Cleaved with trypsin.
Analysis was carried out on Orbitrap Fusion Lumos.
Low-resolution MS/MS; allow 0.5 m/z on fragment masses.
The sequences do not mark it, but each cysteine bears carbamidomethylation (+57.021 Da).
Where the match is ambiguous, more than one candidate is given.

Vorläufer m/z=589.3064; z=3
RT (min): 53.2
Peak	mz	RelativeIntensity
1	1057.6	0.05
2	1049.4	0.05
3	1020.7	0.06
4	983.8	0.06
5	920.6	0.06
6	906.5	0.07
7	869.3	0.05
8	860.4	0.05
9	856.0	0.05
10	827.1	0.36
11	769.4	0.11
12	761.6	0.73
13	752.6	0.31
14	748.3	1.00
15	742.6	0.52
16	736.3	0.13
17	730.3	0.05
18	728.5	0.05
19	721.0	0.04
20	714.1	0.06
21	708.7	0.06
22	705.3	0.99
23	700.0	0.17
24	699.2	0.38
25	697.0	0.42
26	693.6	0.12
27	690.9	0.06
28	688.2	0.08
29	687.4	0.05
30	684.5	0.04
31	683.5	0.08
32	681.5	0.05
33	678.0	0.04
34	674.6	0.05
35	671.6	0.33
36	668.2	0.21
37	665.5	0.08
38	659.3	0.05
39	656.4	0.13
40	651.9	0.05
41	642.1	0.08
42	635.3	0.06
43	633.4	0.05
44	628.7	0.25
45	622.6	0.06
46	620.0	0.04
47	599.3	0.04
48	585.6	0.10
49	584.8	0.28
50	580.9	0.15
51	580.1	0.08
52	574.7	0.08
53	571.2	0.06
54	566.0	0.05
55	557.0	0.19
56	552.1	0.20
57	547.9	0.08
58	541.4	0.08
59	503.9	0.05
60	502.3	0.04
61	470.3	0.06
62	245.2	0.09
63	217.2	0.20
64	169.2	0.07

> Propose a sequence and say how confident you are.
IMEGPAFNHLDAPVVR - confident

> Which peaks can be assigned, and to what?
470.3 = y4 | 541.4 = y5 | 656.4 = y6 | 769.4 = y7 | 906.5 = y8 | 1020.7 = y9 | 584.8 = y10^2 | 620.0 = y11^2 | 668.2 = y12^2 | 697.0 = y13^2 | 761.6 = y14^2 | 827.1 = y15^2 | 245.2 = b2 | 599.3 = b6 | 860.4 = b8 | 217.2 = a2 | 752.6 = y14-H2O^2 or y7-NH3

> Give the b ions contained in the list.
b2, b6 and b8.